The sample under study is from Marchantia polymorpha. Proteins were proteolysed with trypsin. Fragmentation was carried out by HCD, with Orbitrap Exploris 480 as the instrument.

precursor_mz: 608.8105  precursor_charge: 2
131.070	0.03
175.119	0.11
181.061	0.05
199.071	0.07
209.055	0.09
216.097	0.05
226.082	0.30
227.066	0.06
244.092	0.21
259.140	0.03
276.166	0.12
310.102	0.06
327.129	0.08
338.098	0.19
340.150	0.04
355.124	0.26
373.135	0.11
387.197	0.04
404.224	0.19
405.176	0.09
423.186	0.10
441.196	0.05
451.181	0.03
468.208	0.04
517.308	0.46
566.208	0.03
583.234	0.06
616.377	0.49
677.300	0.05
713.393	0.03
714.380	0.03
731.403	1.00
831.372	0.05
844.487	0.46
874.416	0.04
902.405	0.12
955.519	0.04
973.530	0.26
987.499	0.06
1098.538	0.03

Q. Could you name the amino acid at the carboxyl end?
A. R (arginine).

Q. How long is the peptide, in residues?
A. 10 residues long.

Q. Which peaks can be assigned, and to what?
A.
y1+ +R 175.119
y2+ +T 276.166
y3+ +Q 404.224
y4+ +L 517.308
y5+ +V 616.377
y6+ +D 731.403
y7+ +L 844.487
y8+ +E 973.530
b2+ +EN 244.092
b3+ +E 373.135
y2-NH3+ 259.140
y3-NH3+ 387.197
y6-H2O+ 713.393
y6-NH3+ 714.380
y8-H2O+ 955.519
b2-H2O+ 226.082
b2-NH3+ 227.066
b3-H2O+ 355.124
b4-H2O+ 468.208
b5-H2O+ 583.234
a2+ 216.097

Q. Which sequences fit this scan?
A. ENELDVLQTR, probability 99%

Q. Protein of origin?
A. Uncharacterized protein (Mp_4g15120, A0AAF6BA33), residues 925 to 934 (shared; other genes: 1).

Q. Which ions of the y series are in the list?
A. y1, y2, y3, y4, y5, y6, y7 and y8.

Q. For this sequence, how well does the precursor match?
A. That is an error of -2.5 ppm, since the calculated m/z is 608.8120.

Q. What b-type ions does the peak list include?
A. b2 and b3.